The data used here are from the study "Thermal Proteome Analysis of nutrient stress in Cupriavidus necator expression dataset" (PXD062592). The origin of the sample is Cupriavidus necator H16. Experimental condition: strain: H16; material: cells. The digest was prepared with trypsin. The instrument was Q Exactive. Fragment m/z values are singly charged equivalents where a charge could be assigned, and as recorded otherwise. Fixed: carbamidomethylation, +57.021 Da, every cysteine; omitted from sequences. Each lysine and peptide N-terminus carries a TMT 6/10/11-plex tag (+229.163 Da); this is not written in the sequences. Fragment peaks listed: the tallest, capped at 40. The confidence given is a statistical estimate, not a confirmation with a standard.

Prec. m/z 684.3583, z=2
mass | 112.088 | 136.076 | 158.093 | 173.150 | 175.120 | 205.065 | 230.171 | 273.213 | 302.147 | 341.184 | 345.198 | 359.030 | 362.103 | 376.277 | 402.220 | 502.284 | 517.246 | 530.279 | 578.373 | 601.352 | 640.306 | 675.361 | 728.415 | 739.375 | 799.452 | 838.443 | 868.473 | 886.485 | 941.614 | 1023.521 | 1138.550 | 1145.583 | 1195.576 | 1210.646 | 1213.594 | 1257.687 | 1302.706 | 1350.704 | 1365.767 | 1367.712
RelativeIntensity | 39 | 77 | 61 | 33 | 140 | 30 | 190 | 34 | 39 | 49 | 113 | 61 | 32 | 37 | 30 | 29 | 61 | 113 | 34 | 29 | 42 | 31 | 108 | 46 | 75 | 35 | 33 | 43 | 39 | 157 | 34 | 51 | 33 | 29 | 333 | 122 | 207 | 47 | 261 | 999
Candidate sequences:
  DGQVVASYGSR (99%)
Mods: only the fixed ones | Elemental formula: C55[13C]4H95N16[15N]O20 | Monoisotopic mass: 1366.7044 Da | Precursor mass error: -1.7 ppm | Share of listed intensity explained: 61% | Bonds covered: 8 of 10 | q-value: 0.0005 | Source protein: Glutathione peroxidase (H16_A0065, Q0KFK4) | Position in protein: 172-182 | Measured neutral mass: 1366.702 Da | Residues the ladder does not order: Y8-S10
Peak assignments: imm. R-NH3 112.09, imm. Y 136.08, y1-NH3 158.09, y1 175.12, whole tag 230.17, y3-NH3 302.15, b1 345.20, b2 402.22, a3 502.28, b3 530.28, y6 640.31, precursor-H2O++ 675.36, b5 728.42, y7 739.38, b6 799.45, y8 838.44, b7-H2O 868.47, b7 886.49, y10 1023.52, precursor 1367.71